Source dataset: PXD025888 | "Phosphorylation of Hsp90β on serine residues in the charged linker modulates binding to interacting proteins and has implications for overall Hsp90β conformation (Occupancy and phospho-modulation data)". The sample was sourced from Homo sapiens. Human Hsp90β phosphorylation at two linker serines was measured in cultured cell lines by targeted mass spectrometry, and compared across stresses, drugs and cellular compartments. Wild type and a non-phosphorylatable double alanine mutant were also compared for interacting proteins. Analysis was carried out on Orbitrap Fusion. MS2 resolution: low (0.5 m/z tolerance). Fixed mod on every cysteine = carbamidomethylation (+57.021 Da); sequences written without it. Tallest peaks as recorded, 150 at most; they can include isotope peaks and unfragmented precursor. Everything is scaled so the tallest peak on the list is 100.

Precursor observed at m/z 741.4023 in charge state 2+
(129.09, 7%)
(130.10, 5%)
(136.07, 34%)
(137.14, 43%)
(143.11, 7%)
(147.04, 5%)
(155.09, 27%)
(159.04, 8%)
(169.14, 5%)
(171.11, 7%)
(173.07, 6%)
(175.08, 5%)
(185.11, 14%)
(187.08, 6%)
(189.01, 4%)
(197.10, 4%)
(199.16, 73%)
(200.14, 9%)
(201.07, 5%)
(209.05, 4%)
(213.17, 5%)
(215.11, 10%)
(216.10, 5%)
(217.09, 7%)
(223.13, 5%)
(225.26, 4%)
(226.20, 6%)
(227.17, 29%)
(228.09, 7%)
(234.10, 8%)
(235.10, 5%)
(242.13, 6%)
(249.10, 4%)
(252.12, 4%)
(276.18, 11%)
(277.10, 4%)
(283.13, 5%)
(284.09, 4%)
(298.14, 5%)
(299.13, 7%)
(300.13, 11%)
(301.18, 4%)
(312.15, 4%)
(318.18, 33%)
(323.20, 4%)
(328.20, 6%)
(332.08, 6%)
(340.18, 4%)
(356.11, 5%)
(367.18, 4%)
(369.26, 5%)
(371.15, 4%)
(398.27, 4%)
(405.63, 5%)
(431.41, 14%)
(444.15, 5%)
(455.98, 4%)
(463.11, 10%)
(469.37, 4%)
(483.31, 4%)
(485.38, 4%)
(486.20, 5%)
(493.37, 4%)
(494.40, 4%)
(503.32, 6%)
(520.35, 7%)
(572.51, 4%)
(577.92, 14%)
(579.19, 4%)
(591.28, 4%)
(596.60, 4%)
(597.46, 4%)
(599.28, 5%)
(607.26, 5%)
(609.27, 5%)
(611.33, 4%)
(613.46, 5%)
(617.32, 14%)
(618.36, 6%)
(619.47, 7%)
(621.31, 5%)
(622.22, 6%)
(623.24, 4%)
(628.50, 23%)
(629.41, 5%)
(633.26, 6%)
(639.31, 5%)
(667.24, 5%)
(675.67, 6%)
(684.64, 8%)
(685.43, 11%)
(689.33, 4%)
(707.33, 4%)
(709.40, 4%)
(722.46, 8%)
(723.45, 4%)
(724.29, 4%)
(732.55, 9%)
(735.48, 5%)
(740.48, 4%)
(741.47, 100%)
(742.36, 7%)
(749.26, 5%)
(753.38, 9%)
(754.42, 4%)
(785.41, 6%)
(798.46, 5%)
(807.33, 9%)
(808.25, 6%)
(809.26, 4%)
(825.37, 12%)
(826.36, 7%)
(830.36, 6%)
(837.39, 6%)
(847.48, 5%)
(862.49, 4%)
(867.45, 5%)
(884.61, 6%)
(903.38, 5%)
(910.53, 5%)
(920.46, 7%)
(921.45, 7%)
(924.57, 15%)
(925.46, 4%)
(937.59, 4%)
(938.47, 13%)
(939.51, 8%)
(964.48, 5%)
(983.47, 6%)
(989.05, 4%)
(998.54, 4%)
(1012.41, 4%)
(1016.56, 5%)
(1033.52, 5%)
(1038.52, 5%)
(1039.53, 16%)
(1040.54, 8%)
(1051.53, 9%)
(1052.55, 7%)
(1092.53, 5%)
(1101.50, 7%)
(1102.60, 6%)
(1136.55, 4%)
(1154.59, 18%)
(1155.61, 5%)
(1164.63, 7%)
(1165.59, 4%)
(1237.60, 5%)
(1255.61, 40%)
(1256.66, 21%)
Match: LLTDDGNK[Label:13C(6)15N(2)]WLYK[Label:13C(6)15N(2)]
Confidence: very high
Mods: a heavy SILAC label on K8 and a heavy SILAC label on K12
Precursor error: +0.2 ppm
Bonds covered: 10 of 11
Protein: 26S proteasome non-ATPase regulatory subunit 2 (PSMD2, Q13200)
Organism: Homo sapiens
Measured neutral mass: 1480.790 Da
Order not shown by the fragments: none
Matched peaks: 199.16 (a2), 137.14 (y1-18), 1255.61 (y10), 136.07 (imm Y), 318.18 (y2), 227.17 (b2), 155.09 (y1), 628.50 (y10^2), 1256.66 (y10 isotope), 1154.59 (y9), 1039.53 (y8), 924.57 (y7), 617.32 (y4), 577.92 (y9^2), 431.41 (y3), 300.13 (y2-18 or a3), 753.38 (y5), 1051.53 (b9), 732.55 (precursor-18^2), 159.04 (imm W), 1040.54 (y8 isotope), 1052.55 (b9 isotope), 1164.63 (b10), 520.35 (y8^2), 328.20 (b3), 618.36 (y4 isotope), 1033.52 (b9-18), 847.48 (b8-18), 735.48 (y5-18), 867.45 (y6), 1155.61 (y9 isotope), 1237.60 (y10-18), 599.28 (y4-18), 925.46 (y7 isotope), 754.42 (y5 isotope), 1165.59 (b10 isotope)